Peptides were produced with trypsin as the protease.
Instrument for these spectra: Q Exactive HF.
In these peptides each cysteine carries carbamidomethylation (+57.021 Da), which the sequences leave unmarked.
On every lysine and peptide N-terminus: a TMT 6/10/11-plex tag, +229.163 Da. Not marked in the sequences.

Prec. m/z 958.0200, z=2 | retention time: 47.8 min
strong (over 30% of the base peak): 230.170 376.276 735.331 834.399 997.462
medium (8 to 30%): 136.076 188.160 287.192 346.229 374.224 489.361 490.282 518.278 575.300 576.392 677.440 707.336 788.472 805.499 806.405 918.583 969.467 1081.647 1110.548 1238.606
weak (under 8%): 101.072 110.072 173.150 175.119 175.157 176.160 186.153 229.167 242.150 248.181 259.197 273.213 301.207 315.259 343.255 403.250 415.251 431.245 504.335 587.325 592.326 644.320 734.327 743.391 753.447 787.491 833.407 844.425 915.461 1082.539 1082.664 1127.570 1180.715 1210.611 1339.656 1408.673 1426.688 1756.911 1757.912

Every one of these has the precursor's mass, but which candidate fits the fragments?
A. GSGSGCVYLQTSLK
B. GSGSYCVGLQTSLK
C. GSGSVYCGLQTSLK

Candidate A.

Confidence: 0.90
Assignments: 101.072 -> Q immonium, 136.076 -> Y immonium, 230.170 -> intact tag, 242.150 -> int LQ, 259.197 -> a1+, 287.192 -> b1+, 346.229 -> a2+, 374.224 -> b2+, 376.276 -> y1+, 403.250 -> a3+, 431.245 -> b3+, 489.361 -> y2+, 490.282 -> a4+, 518.278 -> b4+, 575.300 -> b5+, 576.392 -> y3+, 677.440 -> y4+, 707.336 -> a6+, 735.331 -> b6+, 787.491 -> y5-H2O+, 788.472 -> y5-NH3+, 805.499 -> y5+, 806.405 -> a7+, 834.399 -> b7+, 918.583 -> y6+, 969.467 -> a8+, 997.462 -> b8+, 1081.647 -> y7+, 1110.548 -> b9+, 1180.715 -> y8+, 1210.611 -> a10+, 1238.606 -> b10+, 1339.656 -> b11+, 1408.673 -> b12-H2O+, 1426.688 -> b12+